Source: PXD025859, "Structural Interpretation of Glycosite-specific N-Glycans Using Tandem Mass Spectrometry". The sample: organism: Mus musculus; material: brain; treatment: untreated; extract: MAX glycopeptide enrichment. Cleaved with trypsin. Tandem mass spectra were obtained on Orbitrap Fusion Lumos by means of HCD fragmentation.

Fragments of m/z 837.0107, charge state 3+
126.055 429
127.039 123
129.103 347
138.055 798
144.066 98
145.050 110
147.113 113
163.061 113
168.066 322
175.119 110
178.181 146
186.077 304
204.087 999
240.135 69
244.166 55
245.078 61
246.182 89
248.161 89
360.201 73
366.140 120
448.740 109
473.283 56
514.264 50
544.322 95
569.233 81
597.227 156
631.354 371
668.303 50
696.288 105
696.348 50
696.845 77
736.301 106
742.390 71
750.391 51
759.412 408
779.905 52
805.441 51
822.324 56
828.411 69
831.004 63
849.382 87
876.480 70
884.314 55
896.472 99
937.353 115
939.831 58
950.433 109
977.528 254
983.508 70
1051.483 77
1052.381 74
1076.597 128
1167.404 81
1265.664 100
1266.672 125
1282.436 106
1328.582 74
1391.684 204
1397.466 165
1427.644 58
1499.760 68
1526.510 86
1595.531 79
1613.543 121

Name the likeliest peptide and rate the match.
YRDEEEDDDDDESHQSALANR, probability 0.99

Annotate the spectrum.
175.119 [y1], 360.201 [y3], 448.740 [y8++], 473.283 [y4], 544.322 [y5], 631.354 [y6], 742.390 [y7-NH3], 759.412 [y7], 822.324 [b6], 831.004 [precursor-H2O+++], 896.472 [y8], 937.353 [b7], 939.831 [b15++], 983.508 [y9], 1052.381 [b8], 1167.404 [b9], 1282.436 [b10], 1397.466 [b11], 1526.510 [b12], 1595.531 [b13-H2O], 1613.543 [b13]

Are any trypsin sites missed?
Yes; the enzyme missed 1, after R2.

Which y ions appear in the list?
y1, y3, y4, y5, y6, y7, y8 and y9.

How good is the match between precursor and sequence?
The mass error is +7.7 ppm, as the calculated m/z is 837.0042.